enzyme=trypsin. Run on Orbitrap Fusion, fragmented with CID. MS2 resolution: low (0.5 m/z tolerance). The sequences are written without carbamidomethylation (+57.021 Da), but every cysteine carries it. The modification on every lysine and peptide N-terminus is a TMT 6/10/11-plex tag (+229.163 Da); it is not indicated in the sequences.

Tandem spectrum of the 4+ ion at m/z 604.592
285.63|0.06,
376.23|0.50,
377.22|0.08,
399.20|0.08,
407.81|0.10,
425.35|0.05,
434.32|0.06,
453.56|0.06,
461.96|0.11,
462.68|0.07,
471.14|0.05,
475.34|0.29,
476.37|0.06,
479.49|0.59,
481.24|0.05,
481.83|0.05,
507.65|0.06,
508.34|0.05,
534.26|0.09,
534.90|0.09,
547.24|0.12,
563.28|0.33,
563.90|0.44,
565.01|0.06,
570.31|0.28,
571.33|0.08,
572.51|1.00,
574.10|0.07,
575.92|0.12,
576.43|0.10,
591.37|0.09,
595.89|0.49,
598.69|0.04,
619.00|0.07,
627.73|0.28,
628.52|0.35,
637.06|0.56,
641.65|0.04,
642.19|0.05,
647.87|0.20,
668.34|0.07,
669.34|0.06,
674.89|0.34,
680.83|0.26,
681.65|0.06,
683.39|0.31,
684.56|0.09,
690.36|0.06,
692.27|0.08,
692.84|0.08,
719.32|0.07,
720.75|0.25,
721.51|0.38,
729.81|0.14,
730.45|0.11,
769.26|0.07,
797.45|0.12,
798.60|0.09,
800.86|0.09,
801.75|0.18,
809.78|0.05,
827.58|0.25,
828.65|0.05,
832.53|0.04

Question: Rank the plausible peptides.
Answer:
* QIVLNCGEEPSVVANTVK - 0.99

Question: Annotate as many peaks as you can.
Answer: y(1)+ (376.23), y(2)+ (475.34), y(3)+ (576.43), y(4)+ (690.36), y(9)++ (572.51), y(12)++ (729.81), y(13)++ (809.78), b(3)+ (570.31), b(4)+ (683.39), b(5)+ (797.45), b(9)-H2O++ or y(10)-H2O++ (627.73), y(10)++ or b(9)++ (637.06), y(1)+ 13C (377.22), y(2)+ 13C (476.37), b(3)+ 13C (571.33), b(4)+ 13C (684.56)

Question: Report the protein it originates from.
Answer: Chaperonin GroEL (groEL, P0A6F7), residues 453 to 470.

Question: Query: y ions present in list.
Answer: y1, y2, y3, y4, y9, y12 and y13.

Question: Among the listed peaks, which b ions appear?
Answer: b3, b4 and b5.

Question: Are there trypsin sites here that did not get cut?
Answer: None present.